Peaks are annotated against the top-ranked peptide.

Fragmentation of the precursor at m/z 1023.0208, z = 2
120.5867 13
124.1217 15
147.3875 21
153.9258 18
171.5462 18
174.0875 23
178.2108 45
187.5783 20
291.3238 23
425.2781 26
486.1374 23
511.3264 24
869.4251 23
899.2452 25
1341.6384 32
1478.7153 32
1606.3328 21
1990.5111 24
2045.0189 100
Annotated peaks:
1341.6384,y14
1478.7153,y15
425.2781,b4
2045.0189,parent
Possible peptides:
1) TPLLAAHGSAGGQSYAESTVK: toss-up, 60%
Observed mass: 2044.027 Da

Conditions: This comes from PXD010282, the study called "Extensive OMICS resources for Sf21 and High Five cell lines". Species listed for the study: Spodoptera frugiperda and Trichoplusia ni. Recorded for this sample: strain: High Five; material: cells; extract: tryptic peptides, high pH reversed-phase prefractionated; method: MaxQuant Andromeda peak list, HCD FTMS. Peptides were produced with trypsin as the protease. These are deconvoluted peaks, so an ion of higher charge, the precursor included, can appear at its 1+ m/z.